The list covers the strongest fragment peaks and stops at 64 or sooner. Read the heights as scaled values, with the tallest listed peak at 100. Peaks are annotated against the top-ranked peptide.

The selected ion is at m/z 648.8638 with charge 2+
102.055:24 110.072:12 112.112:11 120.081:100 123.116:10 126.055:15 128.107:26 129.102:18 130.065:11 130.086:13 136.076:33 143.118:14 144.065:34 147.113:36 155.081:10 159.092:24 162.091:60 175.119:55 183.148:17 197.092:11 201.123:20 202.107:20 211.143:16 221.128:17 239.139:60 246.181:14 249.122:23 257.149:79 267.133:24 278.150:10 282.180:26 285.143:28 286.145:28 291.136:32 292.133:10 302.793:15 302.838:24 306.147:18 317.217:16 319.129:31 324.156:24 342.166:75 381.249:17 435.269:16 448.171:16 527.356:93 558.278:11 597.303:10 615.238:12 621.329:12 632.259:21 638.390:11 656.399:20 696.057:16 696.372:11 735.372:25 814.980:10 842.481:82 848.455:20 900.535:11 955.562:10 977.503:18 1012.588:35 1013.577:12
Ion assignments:
- 147.113: y1
- 246.181: y2
- 317.217: y3
- 527.356: y5
- 656.399: y6
- 842.481: y7
- 955.562: y8
- 1012.588: y9
- 285.143: b2
- 342.166: b3
- 129.102: y1-H2O
- 130.086: y1-NH3
- 638.390: y6-H2O
- 267.133: b2-H2O
- 324.156: b3-H2O
- 144.065: a1
- 257.149: a2
- 282.180: PLA internal
- 381.249: PLAV internal
- 102.055: Imm-E
- 159.092: Imm-W
Possible identities:
  (+42.01)-ELGIWEPLAVK [favoured]
Neutral mass: 1295.713 Da

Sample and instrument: Biological source: Mus musculus. Sample conditions: strain: C57BL/6; material: jejunum enterocytes. Peptides were generated by digestion with trypsin. For these spectra the fragmentation method was HCD.